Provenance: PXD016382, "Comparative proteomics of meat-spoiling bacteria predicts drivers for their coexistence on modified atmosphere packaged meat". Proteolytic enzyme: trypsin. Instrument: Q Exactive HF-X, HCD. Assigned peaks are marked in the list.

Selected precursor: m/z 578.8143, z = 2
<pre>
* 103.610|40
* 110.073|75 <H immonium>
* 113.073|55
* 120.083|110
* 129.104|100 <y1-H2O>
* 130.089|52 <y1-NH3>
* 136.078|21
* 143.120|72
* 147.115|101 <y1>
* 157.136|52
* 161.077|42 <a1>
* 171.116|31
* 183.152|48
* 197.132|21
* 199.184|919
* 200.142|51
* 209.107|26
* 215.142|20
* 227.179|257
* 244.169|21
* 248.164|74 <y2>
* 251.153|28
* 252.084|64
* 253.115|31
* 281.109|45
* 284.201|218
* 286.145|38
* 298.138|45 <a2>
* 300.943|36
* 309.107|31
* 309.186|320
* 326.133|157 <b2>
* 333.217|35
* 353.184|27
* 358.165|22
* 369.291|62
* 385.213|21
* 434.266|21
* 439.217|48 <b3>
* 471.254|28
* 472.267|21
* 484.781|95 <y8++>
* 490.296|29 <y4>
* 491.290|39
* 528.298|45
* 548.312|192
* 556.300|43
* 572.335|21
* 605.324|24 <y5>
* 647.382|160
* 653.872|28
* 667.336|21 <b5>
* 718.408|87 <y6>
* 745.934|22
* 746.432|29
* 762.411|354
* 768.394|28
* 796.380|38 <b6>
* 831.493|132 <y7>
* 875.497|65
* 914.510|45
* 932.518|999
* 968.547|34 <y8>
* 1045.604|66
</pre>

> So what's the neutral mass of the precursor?
Subtract 1.00728 from the m/z and multiply the result by 2: 1155.614 Da.

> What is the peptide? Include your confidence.
1) (cam)-MHILDEITK	90%

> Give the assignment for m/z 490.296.
Peak at m/z 490.296, assigned y4: the last 4 residues (EITK), charge 1+.

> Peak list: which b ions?
b2, b3, b5 and b6.

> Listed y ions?
y1, y2, y4, y5, y6, y7 and y8.